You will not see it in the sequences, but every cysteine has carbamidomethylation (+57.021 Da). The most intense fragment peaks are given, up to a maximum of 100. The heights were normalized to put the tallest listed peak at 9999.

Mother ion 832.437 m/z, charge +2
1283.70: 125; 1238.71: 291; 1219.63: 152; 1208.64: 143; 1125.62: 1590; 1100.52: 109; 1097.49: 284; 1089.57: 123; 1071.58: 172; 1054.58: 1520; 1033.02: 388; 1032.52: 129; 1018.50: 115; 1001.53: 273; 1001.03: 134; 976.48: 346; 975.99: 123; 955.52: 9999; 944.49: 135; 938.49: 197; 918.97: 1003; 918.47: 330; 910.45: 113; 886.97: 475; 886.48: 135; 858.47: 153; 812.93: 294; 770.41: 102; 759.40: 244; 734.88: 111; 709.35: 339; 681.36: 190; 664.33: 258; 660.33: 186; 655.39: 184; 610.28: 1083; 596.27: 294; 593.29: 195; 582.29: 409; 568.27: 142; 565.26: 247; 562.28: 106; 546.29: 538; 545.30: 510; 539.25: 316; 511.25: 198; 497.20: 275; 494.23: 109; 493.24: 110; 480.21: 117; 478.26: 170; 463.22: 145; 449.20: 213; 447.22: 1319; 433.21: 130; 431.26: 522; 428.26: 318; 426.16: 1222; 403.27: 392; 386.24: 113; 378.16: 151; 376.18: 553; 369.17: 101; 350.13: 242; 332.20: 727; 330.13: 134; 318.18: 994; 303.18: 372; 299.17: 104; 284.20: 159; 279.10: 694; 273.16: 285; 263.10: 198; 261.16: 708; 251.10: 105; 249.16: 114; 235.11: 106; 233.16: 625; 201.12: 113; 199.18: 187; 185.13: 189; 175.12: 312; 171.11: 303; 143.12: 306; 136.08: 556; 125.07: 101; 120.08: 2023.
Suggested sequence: YDFLAVPVVDLEQR
Confidence: near certain
Share of listed intensity explained: 71% | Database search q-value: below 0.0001 | Precursor neutral mass: 1662.859 Da | Order not shown by the fragments: Y1-D2, L11-E12
Annotation: 175.12 (y1) | 303.18 (y2) | 545.30 (y4) | 660.33 (y5) | 759.40 (y6) | 858.47 (y7) | 955.52 (y8) | 478.26 (y8^2) | 1054.58 (y9) | 1125.62 (y10) | 1238.71 (y11) | 279.10 (b2) | 426.16 (b3) | 539.25 (b4) | 610.28 (b5) | 709.35 (b6) | 938.49 (y8-17) | 251.10 (a2) | 511.25 (a4) | 582.29 (a5) | 681.36 (a6) | 143.12 (AV-28 internal) | 171.11 (AV internal) | 185.13 (LA internal) | 233.16 (FL-28 internal) | 235.11 (DF-28 internal) | 261.16 (FL internal) | 263.10 (DF internal) | 284.20 (LAV internal) | 332.20 (FLA internal) | 376.18 (DFL internal) | 431.26 (FLAV internal) | 447.22 (DFLA internal) | 120.08 (immonium F) | 136.08 (immonium Y)

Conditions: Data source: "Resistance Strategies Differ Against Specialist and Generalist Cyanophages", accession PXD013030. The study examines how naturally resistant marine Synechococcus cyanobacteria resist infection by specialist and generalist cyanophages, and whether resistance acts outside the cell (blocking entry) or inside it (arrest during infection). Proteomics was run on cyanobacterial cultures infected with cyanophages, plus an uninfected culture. The sample: organism: Synechococcus; treatment: cyanophage infection. Enzymatic digestion was performed using trypsin. Acquisition details: instrument Q Exactive, fragmentation HCD.